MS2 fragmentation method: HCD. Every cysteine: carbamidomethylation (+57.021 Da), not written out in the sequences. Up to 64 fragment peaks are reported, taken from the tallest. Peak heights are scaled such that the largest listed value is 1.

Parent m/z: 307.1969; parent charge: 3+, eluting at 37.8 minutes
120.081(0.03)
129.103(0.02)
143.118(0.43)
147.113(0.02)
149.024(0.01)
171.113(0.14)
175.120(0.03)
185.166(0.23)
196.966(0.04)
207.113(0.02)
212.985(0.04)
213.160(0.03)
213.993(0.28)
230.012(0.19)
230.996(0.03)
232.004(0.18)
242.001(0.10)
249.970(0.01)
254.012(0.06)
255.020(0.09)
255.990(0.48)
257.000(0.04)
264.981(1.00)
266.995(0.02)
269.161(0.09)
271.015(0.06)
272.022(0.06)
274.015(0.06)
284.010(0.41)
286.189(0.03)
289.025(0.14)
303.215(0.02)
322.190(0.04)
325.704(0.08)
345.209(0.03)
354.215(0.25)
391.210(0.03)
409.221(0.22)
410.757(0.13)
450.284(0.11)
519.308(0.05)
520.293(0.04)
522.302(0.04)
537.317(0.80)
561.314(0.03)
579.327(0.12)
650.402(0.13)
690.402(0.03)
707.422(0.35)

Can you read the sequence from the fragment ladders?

With a charge of 3+, the precursor at m/z 307.1969 amounts to 918.569 Da as a neutral molecule.

y ladder, starting at 19.018 for water plus a proton, read from the C-terminus:
y1 147.113: +128.095 = K
y2 303.215: +156.102 = R
y3 450.284: +147.069 = F
y4 537.317: +87.033 = S
y5 650.402: +113.085 = L/I
y6 707.422: +57.020 = G
What remains between the final y ion and the whole peptide (MH+)? 212.15 = maybe L/I + V; order not shown

Sequence with mass gaps: [212.15]GLSFRK. Each L may be isoleucine.

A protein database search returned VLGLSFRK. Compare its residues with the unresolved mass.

VL accounts for the 212.15 gap (calc. 212.152).
Total: 918.565 Da calculated, 918.569 Da from the precursor.

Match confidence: 0.99
Annotation:
120.081 immonium F
129.103 y1-H2O
147.113 y1
185.166 a2
213.160 b2
269.161 y4^2
286.189 y2-NH3
303.215 y2
325.704 y5^2
345.209 y6-H2O^2
354.215 y6^2
391.210 int SFR
410.757 y7^2
450.284 y3
519.308 y4-H2O
520.293 y4-NH3
537.317 y4
650.402 y5
690.402 y6-NH3
707.422 y6